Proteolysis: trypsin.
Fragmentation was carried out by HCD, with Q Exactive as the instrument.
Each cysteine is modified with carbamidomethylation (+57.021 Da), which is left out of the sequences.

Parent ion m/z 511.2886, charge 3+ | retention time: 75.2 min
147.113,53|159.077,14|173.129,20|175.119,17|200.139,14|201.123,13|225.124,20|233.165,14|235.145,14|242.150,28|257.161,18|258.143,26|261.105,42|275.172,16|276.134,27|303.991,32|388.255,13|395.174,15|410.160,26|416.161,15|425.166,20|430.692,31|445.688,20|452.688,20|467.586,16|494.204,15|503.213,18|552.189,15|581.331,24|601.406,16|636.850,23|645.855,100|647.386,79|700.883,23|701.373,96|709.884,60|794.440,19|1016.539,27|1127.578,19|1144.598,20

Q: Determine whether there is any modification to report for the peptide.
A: No modifications to list.

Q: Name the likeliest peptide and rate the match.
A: IQEELDRFLLQK
ID confidence: 0.99
Other candidates: none close

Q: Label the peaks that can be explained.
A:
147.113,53 y1|159.077,14 none|173.129,20 none|175.119,17 none|200.139,14 none|201.123,13 none|225.124,20 b2-NH3|233.165,14 none|235.145,14 none|242.150,28 b2|257.161,18 y2-H2O|258.143,26 y2-NH3|261.105,42 none|275.172,16 y2|276.134,27 none|303.991,32 none|388.255,13 y3|395.174,15 none|410.160,26 none|416.161,15 none|425.166,20 none|430.692,31 none|445.688,20 none|452.688,20 none|467.586,16 none|494.204,15 none|503.213,18 none|552.189,15 none|581.331,24 y9²⁺|601.406,16 none|636.850,23 y10-H2O²⁺|645.855,100 y10²⁺|647.386,79 none|700.883,23 y11-H2O²⁺|701.373,96 y11-NH3²⁺|709.884,60 y11²⁺|794.440,19 none|1016.539,27 none|1127.578,19 b9-NH3|1144.598,20 b9

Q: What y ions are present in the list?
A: y1, y2, y3, y9, y10 and y11.